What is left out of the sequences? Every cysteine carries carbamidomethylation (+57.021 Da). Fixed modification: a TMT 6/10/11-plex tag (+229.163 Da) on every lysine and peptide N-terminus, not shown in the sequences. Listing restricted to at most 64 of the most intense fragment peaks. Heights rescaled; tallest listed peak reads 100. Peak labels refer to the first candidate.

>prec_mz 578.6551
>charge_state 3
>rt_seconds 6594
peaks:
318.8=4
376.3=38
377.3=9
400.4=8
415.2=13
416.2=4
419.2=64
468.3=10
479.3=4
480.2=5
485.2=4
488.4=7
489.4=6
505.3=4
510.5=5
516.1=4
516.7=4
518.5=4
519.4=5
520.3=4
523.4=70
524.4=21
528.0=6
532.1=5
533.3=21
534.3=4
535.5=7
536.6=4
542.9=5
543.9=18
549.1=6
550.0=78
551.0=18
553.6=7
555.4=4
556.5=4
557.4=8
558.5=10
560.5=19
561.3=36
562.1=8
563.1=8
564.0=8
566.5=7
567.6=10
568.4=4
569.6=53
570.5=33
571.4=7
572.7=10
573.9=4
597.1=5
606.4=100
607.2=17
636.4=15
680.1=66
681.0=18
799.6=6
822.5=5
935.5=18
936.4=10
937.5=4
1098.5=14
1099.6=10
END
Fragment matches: 376.3 -> y1 +K, 523.4 -> y2 +F, 636.4 -> y3 +L, 318.8 -> y3²⁺, 799.6 -> y4 +Y, 400.4 -> y4²⁺, 415.2 -> b2 +GQ, 822.5 -> b5 +EDY, 935.5 -> b6 +I, 468.3 -> b6²⁺, 1098.5 -> b7 +Y, 550.0 -> b7²⁺, 606.4 -> b8²⁺ +L, 680.1 -> b9²⁺ +F, 572.7 -> parent-H2O³⁺, 377.3 -> y1 isotope, 416.2 -> b2 isotope, 524.4 -> y2 isotope, 936.4 -> b6 isotope, 1099.6 -> b7 isotope
Leading candidate: GQEDYIYLFK
Probability: 0.99
PTMs: only the fixed ones | Theoretical neutral mass: 1732.9442 Da | Share of listed intensity explained: 51% | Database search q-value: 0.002 | Taxon: Homo sapiens | Residues the ladder does not order: G1-Q2, E3-Y5

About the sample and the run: The origin of the sample is Homo sapiens. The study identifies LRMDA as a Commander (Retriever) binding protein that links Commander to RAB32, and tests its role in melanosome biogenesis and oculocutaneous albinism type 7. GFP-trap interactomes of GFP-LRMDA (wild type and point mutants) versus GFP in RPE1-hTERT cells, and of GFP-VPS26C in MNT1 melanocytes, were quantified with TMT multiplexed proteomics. Sample conditions: material: GFP-trap pulldown from cultured cells; treatment: GFP-trap pull-down; method: TMT 10plex, high-pH fractionated, SPS-MS3, Proteome Discoverer result file. Protease used: trypsin. Fragmentation mode: CID. Expect fragment mass errors of up to 0.5 m/z.